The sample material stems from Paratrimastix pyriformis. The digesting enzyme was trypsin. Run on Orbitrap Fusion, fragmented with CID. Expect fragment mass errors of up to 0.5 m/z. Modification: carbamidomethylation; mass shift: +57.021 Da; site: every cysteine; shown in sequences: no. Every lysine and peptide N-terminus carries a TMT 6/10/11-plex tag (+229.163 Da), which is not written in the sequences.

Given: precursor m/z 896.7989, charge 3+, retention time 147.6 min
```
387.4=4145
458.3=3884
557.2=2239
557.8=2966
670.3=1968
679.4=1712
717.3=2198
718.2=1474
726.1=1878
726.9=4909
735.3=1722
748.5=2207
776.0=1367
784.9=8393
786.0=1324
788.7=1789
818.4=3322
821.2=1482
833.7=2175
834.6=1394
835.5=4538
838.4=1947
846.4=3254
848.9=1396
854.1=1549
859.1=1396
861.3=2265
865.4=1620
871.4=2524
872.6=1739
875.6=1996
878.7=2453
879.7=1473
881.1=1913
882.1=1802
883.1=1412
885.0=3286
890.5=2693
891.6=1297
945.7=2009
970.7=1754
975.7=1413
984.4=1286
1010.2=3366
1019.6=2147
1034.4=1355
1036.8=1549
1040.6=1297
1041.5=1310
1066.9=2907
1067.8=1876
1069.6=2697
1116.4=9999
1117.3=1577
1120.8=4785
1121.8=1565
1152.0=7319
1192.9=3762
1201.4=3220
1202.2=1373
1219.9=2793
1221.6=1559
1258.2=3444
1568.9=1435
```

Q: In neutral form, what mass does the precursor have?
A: From (m/z − 1.00728) × 3 we get 2687.375 Da.

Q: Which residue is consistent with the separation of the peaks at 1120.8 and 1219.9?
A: Difference 99.1, in line with valine (V) (residue mass 99.1).

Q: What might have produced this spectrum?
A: DCFGETTTGGTLVTEGYLVAVIR
Match probability: 99%

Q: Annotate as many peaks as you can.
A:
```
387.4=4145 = y3
458.3=3884 = y4
557.2=2239 = ?
557.8=2966 = ?
670.3=1968 = ?
679.4=1712 = ?
717.3=2198 = ?
718.2=1474 = ?
726.1=1878 = ?
726.9=4909 = ?
735.3=1722 = b12++
748.5=2207 = ?
776.0=1367 = b13-H2O++
784.9=8393 = b13++
786.0=1324 = ?
788.7=1789 = ?
818.4=3322 = ?
821.2=1482 = ?
833.7=2175 = y7
834.6=1394 = y7 isotope
835.5=4538 = b14++
838.4=1947 = b5
846.4=3254 = ?
848.9=1396 = ?
854.1=1549 = ?
859.1=1396 = ?
861.3=2265 = ?
865.4=1620 = ?
871.4=2524 = ?
872.6=1739 = ?
875.6=1996 = y17++
878.7=2453 = ?
879.7=1473 = ?
881.1=1913 = ?
882.1=1802 = ?
883.1=1412 = ?
885.0=3286 = ?
890.5=2693 = y8
891.6=1297 = y8 isotope
945.7=2009 = ?
970.7=1754 = ?
975.7=1413 = ?
984.4=1286 = ?
1010.2=3366 = b17++
1019.6=2147 = ?
1034.4=1355 = ?
1036.8=1549 = ?
1040.6=1297 = b7
1041.5=1310 = ?
1066.9=2907 = b18++
1067.8=1876 = ?
1069.6=2697 = ?
1116.4=9999 = b19++
1117.3=1577 = ?
1120.8=4785 = y10
1121.8=1565 = y10 isotope
1152.0=7319 = b20++
1192.9=3762 = ?
1201.4=3220 = b21++
1202.2=1373 = ?
1219.9=2793 = y11
1221.6=1559 = ?
1258.2=3444 = ?
1568.9=1435 = b13
```

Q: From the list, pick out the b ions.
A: b5, b7, b12, b13, b14, b17, b18, b19, b20 and b21.

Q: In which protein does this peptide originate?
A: Uncharacterized protein (PAPYR_4244, A0ABQ8UKV5), residues 372 to 394; the same sequence is also encoded elsewhere (other genes: 1).